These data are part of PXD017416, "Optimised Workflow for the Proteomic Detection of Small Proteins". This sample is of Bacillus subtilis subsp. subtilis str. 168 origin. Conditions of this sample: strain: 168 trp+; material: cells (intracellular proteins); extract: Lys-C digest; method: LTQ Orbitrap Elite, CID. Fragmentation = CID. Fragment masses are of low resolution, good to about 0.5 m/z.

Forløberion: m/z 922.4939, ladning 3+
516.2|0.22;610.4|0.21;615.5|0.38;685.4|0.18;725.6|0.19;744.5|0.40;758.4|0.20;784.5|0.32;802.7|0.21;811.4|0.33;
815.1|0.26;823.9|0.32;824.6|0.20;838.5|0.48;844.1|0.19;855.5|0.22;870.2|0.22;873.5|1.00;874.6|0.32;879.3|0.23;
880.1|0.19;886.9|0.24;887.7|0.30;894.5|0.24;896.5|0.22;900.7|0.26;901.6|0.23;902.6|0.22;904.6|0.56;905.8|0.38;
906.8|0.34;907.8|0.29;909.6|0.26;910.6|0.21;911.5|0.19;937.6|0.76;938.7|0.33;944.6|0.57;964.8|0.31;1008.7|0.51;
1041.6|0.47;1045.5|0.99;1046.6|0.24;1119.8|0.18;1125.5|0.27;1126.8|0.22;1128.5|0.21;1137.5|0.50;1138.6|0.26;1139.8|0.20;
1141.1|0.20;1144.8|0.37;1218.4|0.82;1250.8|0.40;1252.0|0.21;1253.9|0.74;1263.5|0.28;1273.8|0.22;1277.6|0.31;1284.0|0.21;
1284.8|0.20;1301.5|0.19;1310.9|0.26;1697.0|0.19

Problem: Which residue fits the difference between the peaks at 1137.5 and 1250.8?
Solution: Here the gap is 113.3, a match for leucine or isoleucine (L/I) with its residue mass of 113.1.

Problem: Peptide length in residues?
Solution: 26 residues long.

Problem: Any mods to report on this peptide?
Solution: No, there is none to report.

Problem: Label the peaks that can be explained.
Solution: 516.2 = y5, 615.5 = y6, 744.5 = y7, 873.5 = y8, 944.6 = y9, 1045.5 = y10, 1144.8 = y11, 1273.8 = y12, 758.4 = y14++, 815.1 = y15++, 964.8 = y18++, 1128.5 = y21++, 1277.6 = y24++, 610.4 = b6, 725.6 = b7, 838.5 = b8, 937.6 = b9, 1008.7 = b10, 1137.5 = b11, 1250.8 = b12, 811.4 = b15++, 1125.5 = b21++, 1218.4 = b23++, 1253.9 = b24++, 855.5 = y8-H2O, 1126.8 = y11-H2O, 802.7 = b15-H2O++, 1301.5 = b25-H2O++, 909.6 = a9, 874.6 = y8 isotope, 938.7 = b9 isotope, 1046.6 = y10 isotope, 1138.6 = b11 isotope, 1252.0 = b12 isotope

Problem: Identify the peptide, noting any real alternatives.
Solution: PNVSLVDLVAELNQEVTAEEVNAALK
Match confidence: 99%

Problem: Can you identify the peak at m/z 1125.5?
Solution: mz=1125.5; ion=b21++; description=the first 21 residues (PNVSLVDLVAELNQEVTAEEV), charge 2+

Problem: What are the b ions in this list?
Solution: b6, b7, b8, b9, b10, b11, b12, b15, b21, b23 and b24.